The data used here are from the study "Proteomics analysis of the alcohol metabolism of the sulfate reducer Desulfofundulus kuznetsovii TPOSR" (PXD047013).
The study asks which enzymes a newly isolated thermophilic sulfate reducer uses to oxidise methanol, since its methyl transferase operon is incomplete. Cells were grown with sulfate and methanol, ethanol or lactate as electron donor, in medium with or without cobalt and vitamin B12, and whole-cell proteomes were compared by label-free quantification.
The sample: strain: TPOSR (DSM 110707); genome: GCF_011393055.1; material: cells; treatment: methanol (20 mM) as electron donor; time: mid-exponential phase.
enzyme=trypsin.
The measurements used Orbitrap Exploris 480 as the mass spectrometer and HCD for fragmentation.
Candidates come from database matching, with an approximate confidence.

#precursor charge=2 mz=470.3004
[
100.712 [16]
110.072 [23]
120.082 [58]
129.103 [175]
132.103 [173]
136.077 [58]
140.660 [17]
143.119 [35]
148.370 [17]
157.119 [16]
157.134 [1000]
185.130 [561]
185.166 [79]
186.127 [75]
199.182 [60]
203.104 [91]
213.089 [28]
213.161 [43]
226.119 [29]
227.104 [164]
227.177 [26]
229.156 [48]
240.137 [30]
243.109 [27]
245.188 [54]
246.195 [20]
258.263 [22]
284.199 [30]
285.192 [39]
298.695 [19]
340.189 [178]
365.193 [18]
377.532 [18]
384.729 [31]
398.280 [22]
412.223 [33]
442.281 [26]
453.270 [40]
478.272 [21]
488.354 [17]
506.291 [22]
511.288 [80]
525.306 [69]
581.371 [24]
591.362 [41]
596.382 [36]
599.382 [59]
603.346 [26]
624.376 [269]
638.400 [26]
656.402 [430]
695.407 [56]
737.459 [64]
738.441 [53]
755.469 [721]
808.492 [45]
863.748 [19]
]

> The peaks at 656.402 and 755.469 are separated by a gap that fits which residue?
The observed gap, 99.067, agrees with the residue mass of valine (V), 99.068.

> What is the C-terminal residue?
It is leucine or isoleucine (L/I).

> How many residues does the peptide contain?
9 residues long.

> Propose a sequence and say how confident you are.
ALVGKPELL
Assignment confidence: 0.98
Lower-ranked matches: none

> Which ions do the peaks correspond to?
- 132.103: y1+
- 157.134: a2+
- 185.130: b2+
- 185.166: internal LV-CO
- 186.127: internal GK
- 213.161: internal LV
- 227.104: internal PE
- 227.177: y2-H2O+
- 245.188: y2+
- 284.199: b3+
- 285.192: internal VGK
- 340.189: internal PEL
- 398.280: internal LVGK
- 412.223: internal GKPE
- 453.270: y4-H2O+
- 581.371: y5-H2O+
- 599.382: y5+
- 656.402: y6+
- 695.407: b7+
- 737.459: y7-H2O+
- 738.441: y7-NH3+
- 755.469: y7+
- 808.492: b8+